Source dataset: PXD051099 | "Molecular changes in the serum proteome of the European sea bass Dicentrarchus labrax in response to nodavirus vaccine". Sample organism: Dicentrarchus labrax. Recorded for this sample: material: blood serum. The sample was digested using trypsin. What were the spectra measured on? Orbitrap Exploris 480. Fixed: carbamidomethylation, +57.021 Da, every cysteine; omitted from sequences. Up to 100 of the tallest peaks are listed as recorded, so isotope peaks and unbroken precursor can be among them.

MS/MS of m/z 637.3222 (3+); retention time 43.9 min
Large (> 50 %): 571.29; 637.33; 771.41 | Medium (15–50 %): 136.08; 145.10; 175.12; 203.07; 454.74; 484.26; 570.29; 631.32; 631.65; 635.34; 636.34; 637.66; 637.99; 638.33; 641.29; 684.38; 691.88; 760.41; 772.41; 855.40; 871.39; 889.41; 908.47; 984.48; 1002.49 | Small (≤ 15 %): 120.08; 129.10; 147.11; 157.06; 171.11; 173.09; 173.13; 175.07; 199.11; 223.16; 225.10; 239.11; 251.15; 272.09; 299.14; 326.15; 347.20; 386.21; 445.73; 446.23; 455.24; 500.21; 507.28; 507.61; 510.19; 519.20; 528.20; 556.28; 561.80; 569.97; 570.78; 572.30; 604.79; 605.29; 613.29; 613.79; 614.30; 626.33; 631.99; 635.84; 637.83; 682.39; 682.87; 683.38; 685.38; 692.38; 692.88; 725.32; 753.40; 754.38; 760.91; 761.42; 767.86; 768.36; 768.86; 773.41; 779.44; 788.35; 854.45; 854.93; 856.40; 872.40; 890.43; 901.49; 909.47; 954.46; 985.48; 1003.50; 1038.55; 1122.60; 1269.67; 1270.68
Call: SDSTHLFTLHSISHATR - confident
Calculated monoisotopic mass: 1908.9442 Da
Precursor mass error: +0.3 ppm
Intensity explained: 67%
Bonds covered: 13 of 16
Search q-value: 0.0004
Precursor neutral mass: 1908.945 Da
Peptide ends: one end was not made by the enzyme
Fragment matches: 120.08 = imm. F, 145.10 = AT-CO internal, 173.09 = AT internal, 175.07 = a2, 175.12 = y1, 203.07 = b2, 223.16 = HL-CO internal, 225.10 = HS internal, 239.11 = TH internal, 251.15 = HL internal, 272.09 = b3-H2O, 326.15 = STH internal, 347.20 = y3, 386.21 = y7++, 445.73 = y8-H2O++, 446.23 = y8-H2O++ 13C, 454.74 = y8++, 455.24 = y8++ 13C, 484.26 = y4, 500.21 = a5, 510.19 = b5-H2O, 528.20 = b5, 561.80 = y10++, 569.97 = y15+++, 571.29 = y5, 572.30 = y5 13C, 604.79 = b11-H2O++, 605.29 = b11-H2O++ 13C, 613.29 = a6, 613.79 = b11++, 614.30 = b11++ 13C, 626.33 = y11-H2O++, 631.32 = p-H2O+++, 631.65 = p-H2O+++ 13C, 631.99 = p-H2O+++ 13C2, 635.34 = y11++, 635.84 = y11++ 13C, 641.29 = b6, 682.87 = y12-H2O++, 684.38 = y6, 685.38 = y6 13C, 691.88 = y12++, 692.38 = y12++ 13C, 692.88 = y12++ 13C2, 753.40 = y7-H2O, 754.38 = y7-NH3, 760.41 = y13++, 760.91 = y13++ 13C, 761.42 = y13++ 13C2, 771.41 = y7, 772.41 = y7 13C, 773.41 = y7 13C2, 788.35 = b7, 854.45 = y15++, 871.39 = b8-H2O, 872.40 = b8-H2O 13C, 889.41 = b8, 908.47 = y8, 909.47 = y8 13C, 984.48 = b9-H2O, 985.48 = b9-H2O 13C, 1002.49 = b9, 1003.50 = b9 13C, 1122.60 = y10, 1269.67 = y11, 1270.68 = y11 13C